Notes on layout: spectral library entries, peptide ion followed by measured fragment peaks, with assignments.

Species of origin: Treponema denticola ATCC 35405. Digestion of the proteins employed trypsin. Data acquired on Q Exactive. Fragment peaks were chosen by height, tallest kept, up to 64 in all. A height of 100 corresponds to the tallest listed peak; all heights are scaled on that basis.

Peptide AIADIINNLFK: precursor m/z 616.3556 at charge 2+
120.081 10 immonium F
129.102 8 y1-H2O
130.086 4 y1-NH3
136.076 3
141.066 2
143.118 2
147.113 8 y1
157.134 100 a2
158.096 2
159.076 2 int. AD-CO
162.092 3
169.133 2
185.128 41 b2
187.071 6 int. AD
197.128 2
199.180 3 int. II-CO
200.139 2 int. IN-CO
201.123 4 int. DI-CO
211.144 2
212.067 2
225.196 2
227.175 2 int. II
228.134 8 int. IN
229.093 11 int. NN
229.118 3 int. DI
254.150 2
256.165 4 b3
272.160 3
282.145 2
294.181 12 y2
300.155 17 int. IAD
321.127 2
325.150 4
342.176 19 int. INN
368.219 2
371.192 8 b4
375.201 2 int. NLF
385.245 3
407.266 5 y3
410.239 2
413.240 2 int. IADI
427.268 2
439.255 2
444.224 2
455.261 7 int. IINN
504.283 3 y4-NH3
510.259 2
511.210 2
521.308 6 y4
527.286 2
570.290 2
618.328 3 y5-NH3
623.339 2
624.296 3
635.350 11 y5
641.326 3
731.416 2
748.433 12 y6
754.415 3
819.460 5
861.513 5 y7
976.543 4 y8
1047.584 7 y9
Confidence: near certain

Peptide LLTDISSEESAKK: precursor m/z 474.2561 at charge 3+
120.081 18
129.066 12
129.102 100 y1-H2O
130.086 23 y1-NH3
133.043 8
136.076 9
142.122 6
147.113 32 y1
159.077 5
171.076 15
173.129 5
175.119 5
183.112 5
187.144 8
189.087 23
197.128 6
199.072 8
199.181 75 a2
200.140 11
201.123 37
213.123 37
215.139 5
217.082 52
227.176 20 b2
229.118 8
240.134 7
241.118 12
244.165 5
246.181 6
257.197 5 y2-H2O
260.197 3
275.208 23 y2
286.103 6
286.140 10
290.115 3
307.143 32
312.121 3
312.156 16 int. LTD-H2O
328.114 6 int. SEE-H2O
330.131 4
330.166 13 int. LTD
346.124 6 int. SEE
346.245 11 y3
415.262 3 y4-H2O
420.226 9
425.239 3 b4-H2O
427.180 9
429.199 4
433.155 5 int. SSEE
433.220 3 y8++
433.277 19 y4
519.296 3
520.298 5
562.318 14 y5
573.219 4
673.353 5 y6-H2O
691.364 8 y6
706.362 11
778.392 25 y7
847.414 6 y8-H2O
849.419 9
865.425 63 y8
978.509 13 y9
1093.530 10 y10
Confidence: near certain